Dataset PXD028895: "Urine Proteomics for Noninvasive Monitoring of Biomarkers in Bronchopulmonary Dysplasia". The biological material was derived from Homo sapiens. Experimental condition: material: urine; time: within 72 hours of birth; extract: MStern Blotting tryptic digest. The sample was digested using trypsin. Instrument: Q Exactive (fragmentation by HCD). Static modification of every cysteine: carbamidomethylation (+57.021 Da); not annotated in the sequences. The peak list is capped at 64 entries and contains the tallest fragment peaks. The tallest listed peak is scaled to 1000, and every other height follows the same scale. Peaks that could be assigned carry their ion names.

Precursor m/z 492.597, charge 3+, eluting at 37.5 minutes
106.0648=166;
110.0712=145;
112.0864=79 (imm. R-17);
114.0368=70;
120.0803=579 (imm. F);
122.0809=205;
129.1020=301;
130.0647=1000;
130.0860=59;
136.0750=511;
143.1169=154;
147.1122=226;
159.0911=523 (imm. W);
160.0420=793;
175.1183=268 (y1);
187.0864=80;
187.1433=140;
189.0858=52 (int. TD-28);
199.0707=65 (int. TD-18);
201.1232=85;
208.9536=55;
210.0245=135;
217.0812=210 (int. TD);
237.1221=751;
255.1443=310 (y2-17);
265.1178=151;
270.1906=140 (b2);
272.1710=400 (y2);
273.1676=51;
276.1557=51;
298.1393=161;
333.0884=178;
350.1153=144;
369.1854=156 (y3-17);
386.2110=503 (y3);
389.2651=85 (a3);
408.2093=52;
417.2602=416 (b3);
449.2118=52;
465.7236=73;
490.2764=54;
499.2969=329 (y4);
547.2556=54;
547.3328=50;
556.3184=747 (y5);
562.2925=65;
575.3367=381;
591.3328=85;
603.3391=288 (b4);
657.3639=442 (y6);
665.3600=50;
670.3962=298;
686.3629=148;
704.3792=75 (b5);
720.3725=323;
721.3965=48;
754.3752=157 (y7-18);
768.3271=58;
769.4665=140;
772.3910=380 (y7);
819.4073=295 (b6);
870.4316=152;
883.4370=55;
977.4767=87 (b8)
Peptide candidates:
* RLFWTDTGINPR - secure
Molecular formula: C67H102N20O18; Calculated mass: 1474.7681 Da; Bond coverage: 10 of 11; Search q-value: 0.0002; Protein match: Pro-epidermal growth factor (EGF, P01133); Position in protein: 611-622; Protein's organism: Homo sapiens